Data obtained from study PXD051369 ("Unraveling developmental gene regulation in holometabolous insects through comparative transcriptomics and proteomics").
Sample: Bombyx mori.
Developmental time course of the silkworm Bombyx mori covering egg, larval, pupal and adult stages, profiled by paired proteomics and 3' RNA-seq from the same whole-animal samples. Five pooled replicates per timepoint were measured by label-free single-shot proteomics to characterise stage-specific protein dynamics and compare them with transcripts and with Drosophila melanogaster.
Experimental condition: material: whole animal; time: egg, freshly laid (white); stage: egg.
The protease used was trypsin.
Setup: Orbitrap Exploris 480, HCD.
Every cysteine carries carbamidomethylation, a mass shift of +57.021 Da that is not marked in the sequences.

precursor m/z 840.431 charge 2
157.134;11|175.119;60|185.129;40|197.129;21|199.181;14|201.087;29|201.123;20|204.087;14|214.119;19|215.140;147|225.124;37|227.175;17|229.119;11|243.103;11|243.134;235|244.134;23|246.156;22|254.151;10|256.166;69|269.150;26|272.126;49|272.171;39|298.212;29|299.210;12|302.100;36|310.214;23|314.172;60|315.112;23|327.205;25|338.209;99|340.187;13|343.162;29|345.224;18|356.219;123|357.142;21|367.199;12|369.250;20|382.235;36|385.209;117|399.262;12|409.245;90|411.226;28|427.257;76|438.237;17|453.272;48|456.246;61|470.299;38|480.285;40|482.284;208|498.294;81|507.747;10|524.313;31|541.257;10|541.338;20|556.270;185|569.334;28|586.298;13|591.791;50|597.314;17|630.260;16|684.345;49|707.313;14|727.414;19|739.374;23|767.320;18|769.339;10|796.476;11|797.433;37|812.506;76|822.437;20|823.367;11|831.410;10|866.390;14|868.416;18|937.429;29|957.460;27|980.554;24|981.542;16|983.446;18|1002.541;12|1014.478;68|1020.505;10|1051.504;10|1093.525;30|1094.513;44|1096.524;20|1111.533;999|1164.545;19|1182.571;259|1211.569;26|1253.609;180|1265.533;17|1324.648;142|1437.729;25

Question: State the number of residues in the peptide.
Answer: Peptide length = 16 residues.

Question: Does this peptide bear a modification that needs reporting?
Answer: Negative.

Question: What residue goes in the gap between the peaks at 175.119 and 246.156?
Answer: The separation is 71.037, consistent with alanine (A) at residue mass 71.037.

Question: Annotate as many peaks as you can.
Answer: int(LA-CO) at 157.134 | y1 at 175.119 | int(LA) at 185.129 | int(LL-CO) at 199.181 | int(LS) at 201.123 | int(AAA) at 214.119 | a2 at 215.140 | b2-H2O at 225.124 | int(LL) at 227.175 | b2 at 243.134 | y2 at 246.156 | int(LAA) at 256.166 | int(LLA) at 298.212 | int(PGC) at 315.112 | int(LAAA) at 327.205 | b3-H2O at 338.209 | y3 at 345.224 | b3 at 356.219 | int(LLAA) at 369.250 | a4 at 399.262 | b4-H2O at 409.245 | b4 at 427.257 | a5 at 470.299 | b5-H2O at 480.285 | y4 at 482.284 | b5 at 498.294 | y9^2 at 507.747 | a6 at 541.338 | y10^2 at 556.270 | b6 at 569.334 | y11^2 at 591.791 | y5 at 597.314 | int(PGCLSD) at 630.260 | y6 at 684.345 | y7 at 797.433 | y8 at 957.460 | y9 at 1014.478 | y10-H2O at 1093.525 | y10-NH3 at 1094.513 | y10 at 1111.533 | y11 at 1182.571 | y12 at 1253.609 | y13 at 1324.648 | y14 at 1437.729

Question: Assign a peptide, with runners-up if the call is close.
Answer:
#1 ELLAAAPGCLSDHVAR | high

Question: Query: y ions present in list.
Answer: y1, y2, y3, y4, y5, y6, y7, y8, y9, y10, y11, y12, y13 and y14.